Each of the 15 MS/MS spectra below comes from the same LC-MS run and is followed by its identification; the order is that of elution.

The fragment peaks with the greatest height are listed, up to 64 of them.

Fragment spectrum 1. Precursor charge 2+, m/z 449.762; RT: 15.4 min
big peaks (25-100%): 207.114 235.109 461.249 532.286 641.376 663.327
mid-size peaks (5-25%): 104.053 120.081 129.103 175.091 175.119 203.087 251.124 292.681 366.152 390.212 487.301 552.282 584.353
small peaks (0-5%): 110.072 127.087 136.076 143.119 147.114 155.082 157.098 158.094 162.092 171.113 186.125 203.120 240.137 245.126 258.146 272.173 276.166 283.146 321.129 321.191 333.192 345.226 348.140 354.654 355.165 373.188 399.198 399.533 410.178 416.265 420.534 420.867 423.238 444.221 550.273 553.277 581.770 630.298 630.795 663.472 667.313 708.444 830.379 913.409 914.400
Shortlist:
  SGLGPAAVAR: confident, 99%
Identified fragments: {"175.119": "y1", "345.226": "y3", "416.265": "y4", "487.301": "y5", "584.353": "y6", "292.681": "y6^2", "641.376": "y7", "321.191": "y7^2", "258.146": "b3", "158.094": "y1-NH3", "240.137": "b3-H2O"}
Further peaks fit a co-eluting peptide: SFMAAGASR [z=2] - b2 235.109, y3 333.192, b3 366.152, y4 390.212, y5 461.249, y6 532.286, y7 663.327

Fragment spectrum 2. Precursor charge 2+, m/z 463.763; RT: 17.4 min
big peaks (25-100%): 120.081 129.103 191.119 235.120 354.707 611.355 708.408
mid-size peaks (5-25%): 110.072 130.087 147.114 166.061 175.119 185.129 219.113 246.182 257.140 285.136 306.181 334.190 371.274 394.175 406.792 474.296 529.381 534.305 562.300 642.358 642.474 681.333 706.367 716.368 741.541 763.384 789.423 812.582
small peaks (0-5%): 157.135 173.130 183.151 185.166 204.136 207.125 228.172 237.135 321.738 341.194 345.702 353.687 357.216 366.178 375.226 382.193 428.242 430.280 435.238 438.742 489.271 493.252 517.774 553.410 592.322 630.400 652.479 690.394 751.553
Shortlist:
  AFPHVEVK: confident, 99%
Identified fragments: {"147.114": "y1", "246.182": "y2", "375.226": "y3", "474.296": "y4", "611.355": "y5", "306.181": "y5^2", "708.408": "y6", "354.707": "y6^2", "428.242": "y7^2", "219.113": "b2", "681.333": "b6", "129.103": "y1-H2O", "130.087": "y1-NH3", "228.172": "y2-H2O", "357.216": "y3-H2O", "690.394": "y6-H2O", "345.702": "y6-H2O^2", "191.119": "a2", "207.125": "int. PH-CO", "235.120": "int. PH", "237.135": "int. HV", "334.190": "int. PHV", "366.178": "int. HVE", "562.300": "int. PHVEV", "110.072": "imm. H", "120.081": "imm. F"}

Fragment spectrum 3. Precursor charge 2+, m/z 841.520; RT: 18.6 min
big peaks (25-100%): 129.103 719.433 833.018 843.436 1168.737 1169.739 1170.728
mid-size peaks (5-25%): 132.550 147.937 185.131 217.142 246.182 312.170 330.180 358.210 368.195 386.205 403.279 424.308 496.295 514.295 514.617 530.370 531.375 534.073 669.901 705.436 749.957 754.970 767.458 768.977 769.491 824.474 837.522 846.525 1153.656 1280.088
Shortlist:
  ALGGSKPLIVTDKGVVK: probable, 90%
Identified fragments: {"246.182": "y2", "530.370": "y5", "1168.737": "y11", "185.131": "b2", "386.205": "b5", "514.295": "b6", "837.522": "b9", "129.103": "y1-H2O", "368.195": "b5-H2O", "496.295": "b6-H2O", "358.210": "a5"}

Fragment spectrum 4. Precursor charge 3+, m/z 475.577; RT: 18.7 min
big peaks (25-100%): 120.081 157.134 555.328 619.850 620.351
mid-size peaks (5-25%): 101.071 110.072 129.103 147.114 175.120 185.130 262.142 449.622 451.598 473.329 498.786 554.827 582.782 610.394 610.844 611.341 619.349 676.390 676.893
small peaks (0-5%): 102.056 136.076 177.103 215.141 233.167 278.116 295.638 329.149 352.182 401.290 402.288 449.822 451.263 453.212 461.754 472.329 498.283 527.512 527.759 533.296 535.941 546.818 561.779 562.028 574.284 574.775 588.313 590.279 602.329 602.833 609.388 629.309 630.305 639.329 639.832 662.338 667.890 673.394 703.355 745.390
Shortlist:
  FLKDMQEETGVK: probable, 90%
Identified fragments: {"147.114": "y1", "533.296": "y5", "662.338": "y6", "582.782": "y10^2", "639.329": "y11^2", "590.279": "b10^2", "129.103": "y1-H2O", "233.167": "a2", "101.071": "imm. Q", "102.056": "imm. E", "120.081": "imm. F", "639.832": "y11^2 isotope"}

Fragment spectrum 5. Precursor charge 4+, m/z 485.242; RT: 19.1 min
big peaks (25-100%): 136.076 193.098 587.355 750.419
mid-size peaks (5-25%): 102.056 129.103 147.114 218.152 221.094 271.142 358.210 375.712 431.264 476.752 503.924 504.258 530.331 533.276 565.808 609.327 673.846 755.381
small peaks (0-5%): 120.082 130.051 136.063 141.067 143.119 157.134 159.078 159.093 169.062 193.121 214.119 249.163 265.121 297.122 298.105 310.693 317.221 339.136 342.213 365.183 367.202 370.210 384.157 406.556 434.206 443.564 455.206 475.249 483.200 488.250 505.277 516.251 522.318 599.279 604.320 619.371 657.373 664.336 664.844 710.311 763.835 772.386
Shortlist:
  EGELYESPREEPPHLR: probable, 90%
Identified fragments: {"522.318": "y4", "619.371": "y5", "565.808": "y9^2", "609.327": "y10^2", "406.556": "y10^3", "673.846": "y11^2", "755.381": "y12^2", "503.924": "y12^3", "664.844": "y11-H2O^2", "169.062": "b2-H2O", "298.105": "b3-H2O", "102.056": "a1", "159.078": "a2", "136.076": "imm. Y", "504.258": "y12^3 isotope"}

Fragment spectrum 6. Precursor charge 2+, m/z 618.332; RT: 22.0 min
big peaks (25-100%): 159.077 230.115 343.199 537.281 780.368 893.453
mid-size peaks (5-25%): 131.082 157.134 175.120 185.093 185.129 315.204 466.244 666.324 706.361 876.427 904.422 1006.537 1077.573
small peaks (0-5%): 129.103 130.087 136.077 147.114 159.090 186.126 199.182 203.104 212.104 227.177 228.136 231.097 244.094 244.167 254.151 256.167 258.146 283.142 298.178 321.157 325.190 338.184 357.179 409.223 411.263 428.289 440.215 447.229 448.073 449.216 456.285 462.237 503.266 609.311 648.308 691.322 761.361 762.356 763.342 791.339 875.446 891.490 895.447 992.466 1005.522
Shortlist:
  SAAIINEAGAYR: probable, 90%
Identified fragments: {"175.120": "y1", "338.184": "y2", "409.223": "y3", "466.244": "y4", "537.281": "y5", "666.324": "y6", "780.368": "y7", "893.453": "y8", "447.229": "y8^2", "1006.537": "y9", "1077.573": "y10", "159.077": "b2", "230.115": "b3", "343.199": "b4", "456.285": "b5", "321.157": "y2-NH3", "449.216": "y4-NH3", "648.308": "y6-H2O", "762.356": "y7-H2O", "763.342": "y7-NH3", "875.446": "y8-H2O", "876.427": "y8-NH3", "212.104": "b3-H2O", "325.190": "b4-H2O", "131.082": "a2", "315.204": "a4", "428.289": "a5", "157.134": "int. AI-CO", "185.129": "int. AI", "199.182": "int. II-CO", "227.177": "int. II", "228.136": "int. IN", "244.094": "int. NE", "256.167": "int. AAI", "357.179": "int. INE", "136.077": "imm. Y"}

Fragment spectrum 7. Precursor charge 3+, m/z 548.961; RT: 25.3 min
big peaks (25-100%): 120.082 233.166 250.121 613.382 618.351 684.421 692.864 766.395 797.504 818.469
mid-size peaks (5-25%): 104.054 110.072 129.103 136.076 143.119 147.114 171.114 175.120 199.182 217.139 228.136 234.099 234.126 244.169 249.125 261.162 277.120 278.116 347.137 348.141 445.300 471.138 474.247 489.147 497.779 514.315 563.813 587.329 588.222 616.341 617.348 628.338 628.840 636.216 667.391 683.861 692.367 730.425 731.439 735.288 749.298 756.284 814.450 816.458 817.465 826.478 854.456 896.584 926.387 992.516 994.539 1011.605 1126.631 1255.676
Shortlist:
  IFEEDDVIAVNRPK: confident, 99%
Identified fragments: {"147.114": "y1", "244.169": "y2", "514.315": "y4", "613.382": "y5", "684.421": "y6", "797.504": "y7", "896.584": "y8", "1011.605": "y9", "1126.631": "y10", "563.813": "y10^2", "1255.676": "y11", "628.338": "y11^2", "692.864": "y12^2", "766.395": "y13^2", "261.162": "b2", "749.298": "b6", "129.103": "y1-H2O", "667.391": "y6-NH3", "683.861": "y12-H2O^2", "233.166": "a2", "143.119": "int. AV-CO", "171.114": "int. AV", "249.125": "int. FE-CO", "277.120": "int. FE", "489.147": "int. EEDD", "120.082": "imm. F", "628.840": "y11^2 isotope"}

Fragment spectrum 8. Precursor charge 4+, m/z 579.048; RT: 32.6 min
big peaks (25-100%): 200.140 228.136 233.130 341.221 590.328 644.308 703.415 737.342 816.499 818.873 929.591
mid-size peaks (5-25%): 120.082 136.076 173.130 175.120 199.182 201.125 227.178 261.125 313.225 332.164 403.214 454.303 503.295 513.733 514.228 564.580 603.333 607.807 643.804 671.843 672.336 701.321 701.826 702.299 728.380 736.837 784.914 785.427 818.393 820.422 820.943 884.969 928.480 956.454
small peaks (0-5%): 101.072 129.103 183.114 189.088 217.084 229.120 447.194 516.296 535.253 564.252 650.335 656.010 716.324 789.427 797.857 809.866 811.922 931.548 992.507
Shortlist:
  ISEQSEALLQEAARHAAEFGR: probable, 90%
Identified fragments: {"175.120": "y1", "650.335": "y6", "607.807": "y11^2", "671.843": "y12^2", "728.380": "y13^2", "784.914": "y14^2", "884.969": "y16^2", "928.480": "y17^2", "992.507": "y18^2", "201.125": "b2", "811.922": "y15-NH3^2", "183.114": "b2-H2O", "173.130": "a2", "101.072": "imm. Q", "120.082": "imm. F"}
Further peaks fit a co-eluting peptide: NLLILSSQIR [z=2] - b2 228.136, b3 341.221, b4 454.303, y4 503.295, y5 590.328, y6 703.415, y7 816.499

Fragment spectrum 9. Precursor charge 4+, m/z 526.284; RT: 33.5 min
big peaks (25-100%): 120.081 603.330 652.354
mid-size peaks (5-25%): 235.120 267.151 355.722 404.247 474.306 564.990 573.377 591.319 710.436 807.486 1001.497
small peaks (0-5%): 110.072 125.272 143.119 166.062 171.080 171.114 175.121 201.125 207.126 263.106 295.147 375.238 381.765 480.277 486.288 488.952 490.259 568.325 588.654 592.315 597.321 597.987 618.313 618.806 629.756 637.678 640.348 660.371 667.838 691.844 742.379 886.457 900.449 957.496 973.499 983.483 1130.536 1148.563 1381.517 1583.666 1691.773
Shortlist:
  FFDLDRLEASTPHVVTVR: confident, 99%
Identified fragments: {"175.121": "y1", "375.238": "y3", "474.306": "y4", "573.377": "y5", "710.436": "y6", "355.722": "y6^2", "807.486": "y7", "404.247": "y7^2", "488.952": "y13^3", "564.990": "y15^3", "603.330": "y16^3", "652.354": "y17^3", "295.147": "b2", "267.151": "a2", "201.125": "int. VT", "207.126": "int. PH-CO", "235.120": "int. PH", "263.106": "int. FD", "110.072": "imm. H", "120.081": "imm. F"}

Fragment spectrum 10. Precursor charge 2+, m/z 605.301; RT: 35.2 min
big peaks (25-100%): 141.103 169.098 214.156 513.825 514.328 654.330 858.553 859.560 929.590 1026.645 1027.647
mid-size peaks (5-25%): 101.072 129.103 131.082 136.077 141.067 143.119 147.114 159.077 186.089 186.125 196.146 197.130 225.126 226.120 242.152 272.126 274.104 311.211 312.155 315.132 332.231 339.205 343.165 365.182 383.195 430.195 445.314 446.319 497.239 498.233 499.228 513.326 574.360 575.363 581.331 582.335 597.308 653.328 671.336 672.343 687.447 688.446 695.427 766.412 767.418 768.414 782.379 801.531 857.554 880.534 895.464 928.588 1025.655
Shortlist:
  ANEIFDLMEK: probable, 90%
Identified fragments: {"147.114": "y1", "782.379": "y6", "895.464": "y7", "186.089": "b2", "315.132": "b3", "129.103": "y1-H2O"}

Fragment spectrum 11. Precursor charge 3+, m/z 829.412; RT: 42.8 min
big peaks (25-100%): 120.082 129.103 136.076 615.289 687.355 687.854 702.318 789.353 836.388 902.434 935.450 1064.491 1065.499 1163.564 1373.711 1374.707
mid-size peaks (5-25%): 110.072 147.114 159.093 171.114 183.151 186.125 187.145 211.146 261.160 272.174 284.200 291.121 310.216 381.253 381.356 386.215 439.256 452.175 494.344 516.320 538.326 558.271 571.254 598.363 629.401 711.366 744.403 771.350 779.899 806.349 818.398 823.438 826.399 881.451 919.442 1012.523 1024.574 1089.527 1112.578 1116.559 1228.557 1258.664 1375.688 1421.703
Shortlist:
  LGKLEGPDAMVFYYLSSGGDNPR: confident, 99%
Identified fragments: {"272.174": "y2", "386.215": "y3", "558.271": "y5", "615.289": "y6", "702.318": "y7", "789.353": "y8", "902.434": "y9", "1065.499": "y10", "1228.557": "y11", "171.114": "b2", "598.363": "b6", "1012.523": "b10", "1258.664": "b12", "1421.703": "b13", "711.366": "b13^2", "771.350": "y8-H2O", "120.082": "imm. F", "136.076": "imm. Y"}

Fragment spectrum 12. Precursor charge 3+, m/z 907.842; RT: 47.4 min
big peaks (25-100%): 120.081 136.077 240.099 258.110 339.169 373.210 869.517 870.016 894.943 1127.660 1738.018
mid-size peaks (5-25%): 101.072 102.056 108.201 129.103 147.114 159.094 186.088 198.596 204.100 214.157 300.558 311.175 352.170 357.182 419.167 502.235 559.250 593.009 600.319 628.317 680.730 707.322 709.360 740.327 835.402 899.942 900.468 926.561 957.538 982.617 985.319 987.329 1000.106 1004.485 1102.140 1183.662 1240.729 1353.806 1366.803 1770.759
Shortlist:
  EQVYGFFIPSVTLIGIGASKQIPEK: probable, 90%
Identified fragments: {"147.114": "y1", "373.210": "y3", "957.538": "y9", "1127.660": "y11", "1240.729": "y12", "1353.806": "y13", "1738.018": "y17", "869.517": "y17^2", "258.110": "b2", "357.182": "b3", "129.103": "y1-H2O", "240.099": "b2-H2O", "339.169": "b3-H2O", "502.235": "b4-H2O", "559.250": "b5-H2O", "102.056": "a1", "352.170": "int. GFF", "101.072": "imm. Q", "120.081": "imm. F", "136.077": "imm. Y", "870.016": "y17^2 isotope"}

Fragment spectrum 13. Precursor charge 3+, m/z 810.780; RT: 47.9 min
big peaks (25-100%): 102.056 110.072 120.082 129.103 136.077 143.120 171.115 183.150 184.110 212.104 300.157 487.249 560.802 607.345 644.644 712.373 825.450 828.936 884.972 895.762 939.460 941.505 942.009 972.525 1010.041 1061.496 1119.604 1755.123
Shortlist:
  GLELGFAKDPIAVFFLHVQGSGK: probable, 90%
Identified fragments: {"712.373": "y7", "825.450": "y8", "972.525": "y9", "1119.604": "y10", "171.115": "b2", "300.157": "b3", "129.103": "y1-H2O", "143.120": "a2", "102.056": "imm. E", "110.072": "imm. H", "120.082": "imm. F"}

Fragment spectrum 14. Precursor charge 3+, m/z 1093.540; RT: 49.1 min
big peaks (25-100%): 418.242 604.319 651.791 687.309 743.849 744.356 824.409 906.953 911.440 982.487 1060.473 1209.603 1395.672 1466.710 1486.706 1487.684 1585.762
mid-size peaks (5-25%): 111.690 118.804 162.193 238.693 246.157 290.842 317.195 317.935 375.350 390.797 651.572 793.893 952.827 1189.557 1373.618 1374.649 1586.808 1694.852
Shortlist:
  SGAGWRESLDGADALVNLAGENIASGYWTAAR: probable, 90%
Identified fragments: {"246.157": "y2", "317.195": "y3", "418.242": "y4", "604.319": "y5", "824.409": "y7", "911.440": "y8", "982.487": "y9", "1209.603": "y11", "1395.672": "y13", "1466.710": "y14", "744.356": "b7", "651.791": "b13^2", "1373.618": "b14", "687.309": "b14^2", "1486.706": "b15", "743.849": "b15^2", "1585.762": "b16", "906.953": "b18^2"}

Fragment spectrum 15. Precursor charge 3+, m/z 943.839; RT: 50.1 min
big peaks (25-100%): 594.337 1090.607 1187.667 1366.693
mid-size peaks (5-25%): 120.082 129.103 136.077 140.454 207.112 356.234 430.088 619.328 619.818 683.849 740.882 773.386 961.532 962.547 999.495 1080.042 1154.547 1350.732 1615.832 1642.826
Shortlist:
  VLRPGGAFYFEEIYPPLYANPLFR: probable, 90%
Identified fragments: {"1090.607": "y9", "1187.667": "y10", "594.337": "y10^2", "1350.732": "y11", "961.532": "b9", "619.328": "b11^2", "1366.693": "b12", "683.849": "b12^2", "1642.826": "b14", "120.082": "imm. F", "136.077": "imm. Y"}

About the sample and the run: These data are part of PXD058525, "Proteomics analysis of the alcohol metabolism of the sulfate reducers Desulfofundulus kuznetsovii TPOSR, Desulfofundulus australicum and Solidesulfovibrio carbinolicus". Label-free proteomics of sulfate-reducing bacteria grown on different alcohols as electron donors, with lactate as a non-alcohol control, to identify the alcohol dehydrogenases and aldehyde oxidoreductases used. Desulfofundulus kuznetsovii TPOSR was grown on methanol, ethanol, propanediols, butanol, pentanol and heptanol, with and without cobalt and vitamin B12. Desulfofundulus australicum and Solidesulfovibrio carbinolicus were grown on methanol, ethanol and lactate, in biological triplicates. Mid-exponential cells pelleted, sonicated, reduced (DTT), urea-denatured, acrylamide-alkylated, protein aggregation capture on magnetic beads, on-bead trypsin digestion, C8 cleanup; label-free nLC-MS/MS on Orbitrap Exploris 480. The enzyme used for digestion was trypsin. The instrument was Orbitrap Exploris 480, and the fragmentation method was HCD.